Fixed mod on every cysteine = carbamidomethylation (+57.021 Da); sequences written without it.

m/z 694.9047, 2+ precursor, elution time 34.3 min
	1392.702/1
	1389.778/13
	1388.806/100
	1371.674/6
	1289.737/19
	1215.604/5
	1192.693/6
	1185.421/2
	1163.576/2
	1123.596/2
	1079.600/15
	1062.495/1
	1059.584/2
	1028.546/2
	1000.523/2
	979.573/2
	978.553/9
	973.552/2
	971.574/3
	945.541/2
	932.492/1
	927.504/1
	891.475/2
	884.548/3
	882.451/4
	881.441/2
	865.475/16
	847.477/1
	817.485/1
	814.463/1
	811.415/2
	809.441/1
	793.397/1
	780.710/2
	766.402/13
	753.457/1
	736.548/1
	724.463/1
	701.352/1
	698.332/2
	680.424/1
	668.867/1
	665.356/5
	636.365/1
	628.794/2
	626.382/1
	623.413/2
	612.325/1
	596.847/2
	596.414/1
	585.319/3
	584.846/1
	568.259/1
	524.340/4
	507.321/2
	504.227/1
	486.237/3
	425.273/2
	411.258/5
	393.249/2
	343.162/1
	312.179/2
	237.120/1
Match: VPITIVTGYLGAGK
How sure: high, 99%
Lower-ranked matches: none
Calculated mass: 1387.8075 Da; Mass error: -9.1 ppm; Intensity explained: 68%; Bond coverage: 7 of 13; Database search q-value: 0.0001; Precursor neutral mass: 1387.795 Da; Stretches of unproven order: G8-K14
Identified fragments:
	1392.702/1 (?)
	1389.778/13 (?)
	1388.806/100 (precursor)
	1371.674/6 (?)
	1289.737/19 (y13)
	1215.604/5 (?)
	1192.693/6 (y12)
	1185.421/2 (?)
	1163.576/2 (?)
	1123.596/2 (?)
	1079.600/15 (y11)
	1062.495/1 (?)
	1059.584/2 (?)
	1028.546/2 (?)
	1000.523/2 (?)
	979.573/2 (?)
	978.553/9 (y10)
	973.552/2 (?)
	971.574/3 (?)
	945.541/2 (?)
	932.492/1 (?)
	927.504/1 (?)
	891.475/2 (?)
	884.548/3 (?)
	882.451/4 (?)
	881.441/2 (?)
	865.475/16 (y9)
	847.477/1 (?)
	817.485/1 (?)
	814.463/1 (?)
	811.415/2 (?)
	809.441/1 (?)
	793.397/1 (?)
	780.710/2 (?)
	766.402/13 (y8)
	753.457/1 (?)
	736.548/1 (?)
	724.463/1 (b7)
	701.352/1 (?)
	698.332/2 (?)
	680.424/1 (?)
	668.867/1 (?)
	665.356/5 (y7)
	636.365/1 (y13-H2O^2)
	628.794/2 (?)
	626.382/1 (?)
	623.413/2 (b6)
	612.325/1 (?)
	596.847/2 (y12^2)
	596.414/1 (?)
	585.319/3 (?)
	584.846/1 (?)
	568.259/1 (?)
	524.340/4 (b5)
	507.321/2 (?)
	504.227/1 (?)
	486.237/3 (?)
	425.273/2 (int(PITI))
	411.258/5 (b4)
	393.249/2 (b4-H2O)
	343.162/1 (?)
	312.179/2 (?)
	237.120/1 (?)

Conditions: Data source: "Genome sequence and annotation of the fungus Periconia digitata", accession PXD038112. Sample source (organism): Periconia digitata. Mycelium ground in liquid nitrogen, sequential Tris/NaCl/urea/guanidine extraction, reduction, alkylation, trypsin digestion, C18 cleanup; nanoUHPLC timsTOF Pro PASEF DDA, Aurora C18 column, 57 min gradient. Conditions of this sample: strain: Y3 (CNCM I-4278); material: mycelium. The protease used was trypsin. The measurements were made on timsTOF Pro.